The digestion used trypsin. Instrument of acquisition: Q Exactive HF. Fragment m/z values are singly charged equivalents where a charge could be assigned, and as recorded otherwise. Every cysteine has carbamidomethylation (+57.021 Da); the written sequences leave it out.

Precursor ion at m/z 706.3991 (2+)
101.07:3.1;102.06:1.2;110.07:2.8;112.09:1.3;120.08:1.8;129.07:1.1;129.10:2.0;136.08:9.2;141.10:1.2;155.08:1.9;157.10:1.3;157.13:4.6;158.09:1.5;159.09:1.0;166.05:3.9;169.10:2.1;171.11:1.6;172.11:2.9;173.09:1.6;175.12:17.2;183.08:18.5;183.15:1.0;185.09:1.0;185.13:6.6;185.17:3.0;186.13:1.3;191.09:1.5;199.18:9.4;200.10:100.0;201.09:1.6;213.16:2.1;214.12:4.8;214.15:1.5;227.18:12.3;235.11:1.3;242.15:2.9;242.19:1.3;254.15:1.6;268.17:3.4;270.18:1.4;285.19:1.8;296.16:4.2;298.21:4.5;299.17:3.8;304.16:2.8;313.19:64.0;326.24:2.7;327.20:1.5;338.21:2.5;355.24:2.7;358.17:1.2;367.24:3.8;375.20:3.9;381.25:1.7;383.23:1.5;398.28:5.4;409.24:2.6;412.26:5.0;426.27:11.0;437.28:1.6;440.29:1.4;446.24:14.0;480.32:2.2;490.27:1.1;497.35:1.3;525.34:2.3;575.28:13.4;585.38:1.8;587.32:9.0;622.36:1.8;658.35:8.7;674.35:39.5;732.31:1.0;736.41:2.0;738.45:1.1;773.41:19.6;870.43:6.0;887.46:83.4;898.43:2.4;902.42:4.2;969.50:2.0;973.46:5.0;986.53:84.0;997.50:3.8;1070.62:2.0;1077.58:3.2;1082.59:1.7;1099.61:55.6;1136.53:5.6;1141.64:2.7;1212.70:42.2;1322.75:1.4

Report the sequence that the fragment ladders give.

The precursor has m/z 706.3991 and charge 2+, which gives a neutral mass of 1410.784 Da.

Here is the y series, read from the C-terminus and starting from water plus a proton (19.018):
y1 175.12: +156.10 = R
y2 304.16: +129.04 = E
y3 375.20: +71.04 = A
y4 446.24: +71.04 = A
y5 575.28: +129.04 = E
y6 674.35: +99.07 = V
y7 773.41: +99.06 = V
y8 887.46: +114.05 = N
y9 986.53: +99.07 = V
y10 1099.61: +113.08 = L/I
y11 1212.70: +113.09 = L/I
Beyond the last y ion, up to the whole peptide (MH+): 199.09 = a mass that would fit A + Q

b series, reading in from the N-terminus, initial value a proton (1.007):
b2 200.10: +199.09 = a mass that would fit A + Q
b3 313.19: +113.09 = L/I
b4 426.27: +113.08 = L/I
b5 525.34: +99.07 = V
b7 738.45: +213.11 = a mass that would fit G + R, or N + V

Reading, N- to C-terminus: (199.09 Da)LLVNVVEAAER (unresolved stretches are given as masses). L is written for L/I.

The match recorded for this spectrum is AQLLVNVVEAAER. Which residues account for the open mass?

AQ accounts for the 199.09 gap (calc. 199.096).
Its calculated mass is 1410.783 Da, and the precursor gives 1410.784.

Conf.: 99%
Peak labels: 101.07 imm. Q, 102.06 imm. E, 112.09 imm. R-NH3, 158.09 y1-NH3, 172.11 a2, 173.09 int(EA-CO), 175.12 y1, 183.08 b2-NH3, 185.17 int(LV-CO), 186.13 int(VN-CO), 199.18 int(LL-CO), 200.10 b2, 201.09 int(EA), 213.16 int(LV), 214.12 int(VN), 214.15 int(QL-CO), 227.18 int(LL), 242.15 int(QL), 285.19 a3, 296.16 b3-NH3, 304.16 y2, 313.19 b3, 326.24 int(LLV), 327.20 int(LVN), 355.24 int(QLL), 358.17 y3-NH3, 375.20 y3, 398.28 a4, 409.24 b4-NH3, 412.26 int(VNVV), 426.27 b4, 440.29 int(LLVN), 446.24 y4, 497.35 a5, 525.34 b5, 575.28 y5, 622.36 b6-NH3, 674.35 y6, 738.45 b7, 773.41 y7, 870.43 y8-NH3, 887.46 y8, 969.50 y9-NH3, 986.53 y9, 1082.59 y10-NH3, 1099.61 y10, 1212.70 y11, 1322.75 y12-H2O